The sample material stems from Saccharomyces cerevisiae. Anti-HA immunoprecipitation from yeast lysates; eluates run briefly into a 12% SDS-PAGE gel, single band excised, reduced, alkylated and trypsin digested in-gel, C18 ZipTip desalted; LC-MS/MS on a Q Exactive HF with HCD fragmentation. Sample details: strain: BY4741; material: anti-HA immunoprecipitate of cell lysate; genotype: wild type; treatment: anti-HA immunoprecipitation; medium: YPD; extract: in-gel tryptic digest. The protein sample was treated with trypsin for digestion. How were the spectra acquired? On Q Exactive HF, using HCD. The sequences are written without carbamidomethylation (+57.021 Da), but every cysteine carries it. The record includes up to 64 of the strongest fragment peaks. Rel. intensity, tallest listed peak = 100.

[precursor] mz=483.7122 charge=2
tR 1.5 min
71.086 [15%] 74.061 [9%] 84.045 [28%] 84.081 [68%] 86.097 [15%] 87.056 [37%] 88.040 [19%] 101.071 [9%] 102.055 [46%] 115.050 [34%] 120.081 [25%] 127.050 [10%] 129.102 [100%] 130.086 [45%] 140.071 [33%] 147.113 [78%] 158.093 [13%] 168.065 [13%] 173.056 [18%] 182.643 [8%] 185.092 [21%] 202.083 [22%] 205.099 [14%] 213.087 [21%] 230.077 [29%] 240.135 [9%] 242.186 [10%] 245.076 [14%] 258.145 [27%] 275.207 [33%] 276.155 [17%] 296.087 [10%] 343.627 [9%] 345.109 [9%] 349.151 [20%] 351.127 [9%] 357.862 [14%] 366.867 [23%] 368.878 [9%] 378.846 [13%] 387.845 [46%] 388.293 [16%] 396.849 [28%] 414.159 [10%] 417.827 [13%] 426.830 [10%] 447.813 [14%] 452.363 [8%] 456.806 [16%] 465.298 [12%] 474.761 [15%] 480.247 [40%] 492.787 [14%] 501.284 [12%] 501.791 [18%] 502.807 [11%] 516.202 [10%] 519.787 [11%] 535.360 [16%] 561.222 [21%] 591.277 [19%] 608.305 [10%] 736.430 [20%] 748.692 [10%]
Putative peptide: GGDEQGFEK
Probability: 99%
Modifications: none; Formula: C40H59N11O17; Calculated mass: 965.4090 Da; Share of listed intensity explained: 48%; Cleavages seen: 6 of 8; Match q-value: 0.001; From protein: Protein PSP2 (PSP2, P50109); Organism: Saccharomyces cerevisiae; Precursor neutral mass: 965.410 Da
Fragment matches: 147.113 [y1], 276.155 [y2], 480.247 [y4], 608.305 [y5], 115.050 [b2], 230.077 [b3], 129.102 [y1-H2O], 130.086 [y1-NH3], 258.145 [y2-H2O], 591.277 [y5-NH3], 87.056 [a2], 202.083 [a3], 84.045 [imm. E-H2O], 84.081 [imm. K-NH3], 88.040 [imm. D], 101.071 [imm. Q], 102.055 [imm. E], 120.081 [imm. F]